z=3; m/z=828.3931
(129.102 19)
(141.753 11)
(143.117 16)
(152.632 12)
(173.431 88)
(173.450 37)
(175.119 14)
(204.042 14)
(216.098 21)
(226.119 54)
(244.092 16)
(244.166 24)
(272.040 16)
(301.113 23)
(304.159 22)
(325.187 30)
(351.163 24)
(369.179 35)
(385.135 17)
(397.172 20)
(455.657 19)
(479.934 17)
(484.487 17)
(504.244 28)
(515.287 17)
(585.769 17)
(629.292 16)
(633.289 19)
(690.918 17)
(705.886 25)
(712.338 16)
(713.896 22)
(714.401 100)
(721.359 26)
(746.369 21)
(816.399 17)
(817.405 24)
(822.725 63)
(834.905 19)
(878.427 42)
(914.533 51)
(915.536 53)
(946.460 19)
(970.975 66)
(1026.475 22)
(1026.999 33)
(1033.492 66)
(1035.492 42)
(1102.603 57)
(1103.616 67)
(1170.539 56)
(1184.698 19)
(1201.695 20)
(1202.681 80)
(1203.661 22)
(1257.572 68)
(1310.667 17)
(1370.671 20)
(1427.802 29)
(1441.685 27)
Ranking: {"QDGLEGQSQVALSHSEALEAEER": "99%"}
Calculated monoisotopic mass: 2482.1572 Da | Precursor mass error: +0.1 ppm | Matched intensity: 42% | Bond coverage: 18 of 22 | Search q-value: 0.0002 | Protein: Centrosomal protein of 72 kDa (Cep72, Q9D3R3) | Neutral mass: 2482.157 Da | Residues the ladder does not order: Q1-D2, G6-Q7, Q9-V10, A20-E21
Identified fragments: 175.119 is y(1) | 304.159 is y(2) | 504.244 is y(4) | 633.289 is y(5) | 746.369 is y(6) | 817.405 is y(7) | 946.460 is y(8) | 1033.492 is y(9) | 1170.539 is y(10) | 585.769 is y(10)²⁺ | 1257.572 is y(11) | 629.292 is y(11)²⁺ | 1370.671 is y(12) | 1441.685 is y(13) | 721.359 is y(13)²⁺ | 834.905 is y(15)²⁺ | 878.427 is y(16)²⁺ | 970.975 is y(18)²⁺ | 1035.492 is y(19)²⁺ | 244.092 is b(2) | 301.113 is b(3) | 712.338 is y(13)-H2O²⁺ | 1026.475 is y(19)-H2O²⁺ | 397.172 is b(4)-NH3 | 216.098 is a(2) | 822.725 is parent-NH3³⁺

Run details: The sample originates from Mus musculus. The sample: material: testis lysate; treatment: SLX/SLXL1 antibody immunoprecipitation. Digested with trypsin. MS/MS fragmentation: HCD.